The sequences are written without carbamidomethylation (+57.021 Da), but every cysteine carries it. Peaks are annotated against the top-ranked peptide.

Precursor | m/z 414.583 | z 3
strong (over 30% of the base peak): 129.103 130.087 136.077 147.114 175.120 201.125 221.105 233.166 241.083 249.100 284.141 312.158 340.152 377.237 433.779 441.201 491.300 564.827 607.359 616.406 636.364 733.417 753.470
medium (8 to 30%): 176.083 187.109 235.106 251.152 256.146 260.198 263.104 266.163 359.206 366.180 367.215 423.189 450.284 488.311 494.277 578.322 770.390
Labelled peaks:
- y1-H2O, 129.103
- y1-NH3, 130.087
- y1, 147.114
- a2, 233.166
- y2, 260.198
- int(DIH), 366.180
- y6^2+, 377.237
- y7^2+, 433.779
- y4, 488.311
- int(DIHK), 494.277
- y9^2+, 564.827
- y5, 616.406
- y6, 753.470
Proposed peptide: LFDIHKQ(+0.98)VLK (confidence 95%)
Calculated monoisotopic mass: 1240.7180 Da | Intensity explained: 40% | Taxon: Homo sapiens | Residues whose order the peaks leave open: F2-D3, Q7-V8

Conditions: Source organism: Homo sapiens. Recorded for this sample: material: lens fiber cells; extract: urea-insoluble fraction. Proteins were subjected to digestion with trypsin. Mass spectrometer Q Exactive, fragmentation HCD.